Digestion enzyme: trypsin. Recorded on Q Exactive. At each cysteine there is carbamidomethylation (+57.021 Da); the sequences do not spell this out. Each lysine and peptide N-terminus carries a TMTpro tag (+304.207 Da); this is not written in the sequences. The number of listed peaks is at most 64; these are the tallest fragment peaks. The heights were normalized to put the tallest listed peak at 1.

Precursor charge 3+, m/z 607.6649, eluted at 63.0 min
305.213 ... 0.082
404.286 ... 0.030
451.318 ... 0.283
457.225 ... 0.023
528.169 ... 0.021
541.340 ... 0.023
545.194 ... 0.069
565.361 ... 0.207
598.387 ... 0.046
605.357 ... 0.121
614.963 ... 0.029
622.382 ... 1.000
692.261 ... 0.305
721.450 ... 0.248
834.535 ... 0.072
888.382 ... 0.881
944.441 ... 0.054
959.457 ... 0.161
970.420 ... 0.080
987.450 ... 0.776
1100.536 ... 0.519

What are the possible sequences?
{"EM[Oxidation]YQDLRNK": "very likely"}

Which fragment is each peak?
{"y1": 451.318, "y2": 565.361, "y3": 721.450, "y4": 834.535, "b5": 987.450, "b6": 1100.536, "b5-NH3": 970.420, "whole tag": 305.213}

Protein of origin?
Germinal-center associated nuclear protein (MCM3AP, O60318), residues 788 to 796.